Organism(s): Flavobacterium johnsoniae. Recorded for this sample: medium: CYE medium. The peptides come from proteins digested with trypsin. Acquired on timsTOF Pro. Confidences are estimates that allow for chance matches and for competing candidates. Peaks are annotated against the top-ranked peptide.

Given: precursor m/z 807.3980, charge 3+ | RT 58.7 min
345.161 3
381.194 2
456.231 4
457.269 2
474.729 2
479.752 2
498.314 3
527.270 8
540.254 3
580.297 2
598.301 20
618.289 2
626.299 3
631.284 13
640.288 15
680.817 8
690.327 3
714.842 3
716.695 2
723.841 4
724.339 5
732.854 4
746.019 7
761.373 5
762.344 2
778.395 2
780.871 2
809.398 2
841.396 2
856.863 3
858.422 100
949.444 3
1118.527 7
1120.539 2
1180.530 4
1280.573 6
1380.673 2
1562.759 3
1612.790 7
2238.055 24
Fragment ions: y4 at 456.231; y5 +A at 527.270; y6 +A at 598.301; y7 +Y at 761.373; y7++ at 381.194; y8 +P at 858.422; y21++ at 1118.527; y21+++ at 746.019; b15 at 1562.759; y6-H2O at 580.297; y8-NH3 at 841.396; b14-NH3++ at 723.841; b14-NH3++ isotope at 724.339
Assignment: AIPMLLAHGNNDDTVPYAAGSHR
Certainty: 0.90
Calculated mass: 2419.1703 Da
Explained intensity: 57%
Bonds covered: 6 of 22
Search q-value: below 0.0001
Organism: Flavobacterium johnsoniae
Neutral mass: 2419.172 Da
Order not fixed by the main ion series: A1-I2, P3-V15, G20-R23